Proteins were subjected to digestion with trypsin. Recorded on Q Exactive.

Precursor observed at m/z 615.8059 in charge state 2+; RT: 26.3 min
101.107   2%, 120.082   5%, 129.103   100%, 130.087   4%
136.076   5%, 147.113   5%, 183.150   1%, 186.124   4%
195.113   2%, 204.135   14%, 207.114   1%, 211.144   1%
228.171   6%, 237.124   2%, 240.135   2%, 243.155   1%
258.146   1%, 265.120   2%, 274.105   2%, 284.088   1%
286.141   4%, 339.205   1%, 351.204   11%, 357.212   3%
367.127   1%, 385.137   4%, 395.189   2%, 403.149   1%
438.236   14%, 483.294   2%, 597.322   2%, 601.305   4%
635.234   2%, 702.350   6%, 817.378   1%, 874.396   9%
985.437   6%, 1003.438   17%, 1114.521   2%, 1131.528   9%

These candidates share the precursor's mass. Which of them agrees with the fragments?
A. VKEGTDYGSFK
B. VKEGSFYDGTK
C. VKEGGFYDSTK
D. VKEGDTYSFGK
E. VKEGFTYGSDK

D - VKEGDTYSFGK.

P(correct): 0.99
Annotated peaks: 101.107 [immonium K]; 120.082 [immonium F]; 129.103 [y1-H2O]; 130.087 [y1-NH3]; 136.076 [immonium Y]; 147.113 [y1]; 186.124 [y2-H2O]; 204.135 [y2]; 211.144 [b2-NH3]; 228.171 [b2]; 237.124 [int TY-CO]; 240.135 [int KE-H2O]; 258.146 [int KE]; 265.120 [int TY]; 274.105 [int GDT]; 339.205 [b3-H2O]; 351.204 [y3]; 357.212 [b3]; 403.149 [int EGDT]; 438.236 [y4]; 601.305 [y5]; 702.350 [y6]; 817.378 [y7]; 874.396 [y8]; 985.437 [y9-H2O]; 1003.438 [y9]; 1131.528 [y10]